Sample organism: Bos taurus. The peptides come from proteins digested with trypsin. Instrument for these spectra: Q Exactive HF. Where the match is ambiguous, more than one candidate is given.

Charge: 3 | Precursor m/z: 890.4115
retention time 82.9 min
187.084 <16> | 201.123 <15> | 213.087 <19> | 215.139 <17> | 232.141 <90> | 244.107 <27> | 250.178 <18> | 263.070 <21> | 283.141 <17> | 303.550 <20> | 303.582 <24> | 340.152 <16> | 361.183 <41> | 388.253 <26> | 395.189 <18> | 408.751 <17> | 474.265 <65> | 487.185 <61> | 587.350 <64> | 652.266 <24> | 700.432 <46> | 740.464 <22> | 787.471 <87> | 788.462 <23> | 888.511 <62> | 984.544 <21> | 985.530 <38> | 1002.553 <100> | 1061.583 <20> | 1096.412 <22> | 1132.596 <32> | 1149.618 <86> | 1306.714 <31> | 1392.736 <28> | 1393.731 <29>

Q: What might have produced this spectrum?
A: ELDM[Oxidation]FPDYSYGWFNTSLILEGR 0.99

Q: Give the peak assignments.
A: 232.14 -> y2, 361.18 -> y3, 474.27 -> y4, 587.35 -> y5, 700.43 -> y6, 787.47 -> y7, 888.51 -> y8, 1002.55 -> y9, 1149.62 -> y10, 1392.74 -> y12, 652.27 -> b5, 984.54 -> y9-H2O, 985.53 -> y9-NH3, 1132.60 -> y10-NH3, 340.15 -> b3-H2O, 487.19 -> b4-H2O, 1096.41 -> b9-H2O, 215.14 -> a2, 201.12 -> int(SL), 213.09 -> int(PD), 244.11 -> int(GW), 263.07 -> int(DM[Oxidation]), 1393.73 -> y12 iso1

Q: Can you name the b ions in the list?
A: b5.

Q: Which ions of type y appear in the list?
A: y2, y3, y4, y5, y6, y7, y8, y9, y10 and y12.

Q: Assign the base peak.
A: m/z 1002.553 is assigned as y9, that is, the last 9 residues (NTSLILEGR), charge 1+.

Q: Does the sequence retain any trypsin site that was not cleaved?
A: No site was missed.